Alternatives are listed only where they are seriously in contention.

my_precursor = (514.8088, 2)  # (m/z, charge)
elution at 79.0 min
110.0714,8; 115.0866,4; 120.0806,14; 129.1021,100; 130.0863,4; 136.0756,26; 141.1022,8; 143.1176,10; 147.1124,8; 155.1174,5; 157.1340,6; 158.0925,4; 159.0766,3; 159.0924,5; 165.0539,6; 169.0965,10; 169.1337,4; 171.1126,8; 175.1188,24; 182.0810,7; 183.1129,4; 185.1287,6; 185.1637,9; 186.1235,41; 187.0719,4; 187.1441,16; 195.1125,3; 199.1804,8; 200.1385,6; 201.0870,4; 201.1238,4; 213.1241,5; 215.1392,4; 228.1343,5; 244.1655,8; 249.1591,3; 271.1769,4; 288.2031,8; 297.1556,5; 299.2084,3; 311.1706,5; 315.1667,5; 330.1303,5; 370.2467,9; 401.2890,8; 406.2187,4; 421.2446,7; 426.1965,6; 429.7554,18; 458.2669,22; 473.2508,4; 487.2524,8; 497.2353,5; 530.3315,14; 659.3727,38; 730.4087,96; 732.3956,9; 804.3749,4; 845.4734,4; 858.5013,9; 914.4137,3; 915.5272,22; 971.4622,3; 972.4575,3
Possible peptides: {"LGKAEELLR": "99%"}
Mods: none
Mass error: +0.4 ppm
Share of listed intensity explained: 49%
Backbone bonds with an ion: 8 of 8
Protein: Elongation factor Ts (tsf, Q1LNF7)
Protein positions: 34-42
Residues the ladder does not order: none
Ions assigned: 175.1188 y1; 288.2031 y2; 401.2890 y3; 530.3315 y4; 659.3727 y5; 730.4087 y6; 858.5013 y7; 429.7554 y7²⁺; 915.5272 y8; 458.2669 y8²⁺; 171.1126 b2; 299.2084 b3; 370.2467 b4; 158.0925 y1-NH3; 271.1769 y2-NH3; 421.2446 y7-NH3²⁺; 143.1176 a2; 186.1235 int. GK; 200.1385 int. KA; 201.0870 int. AE; 330.1303 int. AEE

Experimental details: In terms of species, the sample is from Cupriavidus metallidurans CH34. Experimental condition: medium: Tris-buffered mineral salt medium with sodium gluconate. Proteolysis was carried out with trypsin. MS/MS on Orbitrap Exploris 480, fragmentation by HCD.